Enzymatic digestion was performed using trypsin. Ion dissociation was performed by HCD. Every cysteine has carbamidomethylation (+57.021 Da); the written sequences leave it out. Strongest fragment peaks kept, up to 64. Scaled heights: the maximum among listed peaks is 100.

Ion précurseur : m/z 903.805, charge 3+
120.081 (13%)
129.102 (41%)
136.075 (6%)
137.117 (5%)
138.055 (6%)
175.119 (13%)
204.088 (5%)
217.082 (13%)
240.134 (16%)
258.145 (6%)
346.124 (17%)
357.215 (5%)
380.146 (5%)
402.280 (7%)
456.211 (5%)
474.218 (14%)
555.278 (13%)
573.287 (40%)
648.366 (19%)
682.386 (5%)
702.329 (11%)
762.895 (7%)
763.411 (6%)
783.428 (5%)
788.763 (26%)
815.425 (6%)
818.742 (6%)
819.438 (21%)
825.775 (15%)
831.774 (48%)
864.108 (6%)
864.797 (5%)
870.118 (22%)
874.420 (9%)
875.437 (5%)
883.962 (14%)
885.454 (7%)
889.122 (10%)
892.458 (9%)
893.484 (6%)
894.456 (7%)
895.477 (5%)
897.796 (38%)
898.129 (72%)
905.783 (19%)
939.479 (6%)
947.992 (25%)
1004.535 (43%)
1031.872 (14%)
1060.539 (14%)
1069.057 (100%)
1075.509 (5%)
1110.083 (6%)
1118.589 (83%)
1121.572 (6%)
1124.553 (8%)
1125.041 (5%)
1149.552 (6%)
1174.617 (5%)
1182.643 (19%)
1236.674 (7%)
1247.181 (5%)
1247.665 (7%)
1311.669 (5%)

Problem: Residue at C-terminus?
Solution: Arginine, R.

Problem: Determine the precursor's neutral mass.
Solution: Multiplying (m/z − 1.00728) by 3 gives a neutral mass of 2708.393 Da.

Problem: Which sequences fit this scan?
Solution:
1. TN(+0.98)EKVELQELNDRFANYIEKVR	firm, 99%

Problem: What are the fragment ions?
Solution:
ion	m/z
imm(F)	120.081
imm(Y)	136.075
y1+	175.119
b2+	217.082
internal EK-H2O	240.134
internal EK	258.145
b3+	346.124
internal EKV	357.215
y3+	402.280
b4-H2O+	456.211
b4+	474.218
b5-H2O+	555.278
b5+	573.287
y10++	648.366
b6+	702.329
y12++	762.895
y19+++	788.763
b7+	815.425
y13++	819.438
y20+++	831.774
y21+++	870.118
y14++	883.962
parent-H2O+++	897.796
parent-NH3+++	898.129
y15-NH3++	939.479
y15++	947.992
y16++	1004.535
y17-NH3++	1060.539
y17++	1069.057
y18-NH3++	1110.083
y18++	1118.589
y19++	1182.643